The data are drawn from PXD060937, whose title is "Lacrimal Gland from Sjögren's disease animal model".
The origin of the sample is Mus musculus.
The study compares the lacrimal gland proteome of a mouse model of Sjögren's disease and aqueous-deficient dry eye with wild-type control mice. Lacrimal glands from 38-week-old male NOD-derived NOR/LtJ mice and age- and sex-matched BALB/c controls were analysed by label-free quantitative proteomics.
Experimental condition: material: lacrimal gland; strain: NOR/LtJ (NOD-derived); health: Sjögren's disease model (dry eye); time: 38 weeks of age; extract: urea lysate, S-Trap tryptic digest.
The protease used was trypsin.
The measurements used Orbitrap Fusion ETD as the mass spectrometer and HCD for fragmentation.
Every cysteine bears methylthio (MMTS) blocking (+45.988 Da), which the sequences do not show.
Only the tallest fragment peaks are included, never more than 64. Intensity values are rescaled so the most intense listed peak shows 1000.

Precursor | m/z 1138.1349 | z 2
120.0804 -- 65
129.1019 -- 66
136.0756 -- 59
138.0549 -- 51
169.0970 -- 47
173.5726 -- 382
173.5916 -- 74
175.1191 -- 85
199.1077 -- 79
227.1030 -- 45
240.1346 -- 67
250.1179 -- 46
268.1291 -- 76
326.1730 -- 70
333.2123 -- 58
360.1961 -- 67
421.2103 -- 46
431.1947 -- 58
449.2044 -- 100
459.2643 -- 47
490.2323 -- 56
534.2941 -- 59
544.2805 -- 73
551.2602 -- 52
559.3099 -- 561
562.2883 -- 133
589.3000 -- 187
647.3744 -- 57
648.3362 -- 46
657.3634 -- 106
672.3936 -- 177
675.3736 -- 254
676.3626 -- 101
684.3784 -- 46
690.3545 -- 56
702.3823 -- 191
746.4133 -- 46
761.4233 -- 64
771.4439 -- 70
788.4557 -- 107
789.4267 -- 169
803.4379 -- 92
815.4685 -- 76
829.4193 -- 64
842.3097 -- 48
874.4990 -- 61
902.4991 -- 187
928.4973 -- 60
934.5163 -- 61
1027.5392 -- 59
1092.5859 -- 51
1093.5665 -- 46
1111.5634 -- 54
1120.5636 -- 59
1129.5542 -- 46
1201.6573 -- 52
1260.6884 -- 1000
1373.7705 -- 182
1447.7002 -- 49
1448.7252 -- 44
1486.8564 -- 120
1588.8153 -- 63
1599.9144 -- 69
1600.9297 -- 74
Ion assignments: y1-H2O = 129.1019, imm Y = 136.0756, int PAA = 240.1346, int PEV = 326.1730, y3 = 333.2123, int ASYV = 421.2103, int PTSY = 449.2044, int PAASY = 490.2323, y5 = 559.3099, int PTSYL = 562.2883, int PAASYV = 589.3000, y6 = 672.3936, int PTSYLL = 675.3736, a8 = 761.4233, b8 = 789.4267, a9 = 874.4990, b9 = 902.4991, y8 = 934.5163, y10 = 1092.5859, y12 = 1260.6884, y13 = 1373.7705, y14 = 1486.8564, y15 = 1599.9144, y15 iso1 = 1600.9297
First choice: AGVPTSYLLIPAASYVLPEVSK, 0.90
Modified residues: none
Chemical formula: C107H171N23O31
Monoisotopic mass: 2274.2511 Da
Cleavages seen: 9 of 21
Protein match: Translation initiation factor eIF2B subunit delta (Eif2b4, Q61749)
Observed mass: 2274.255 Da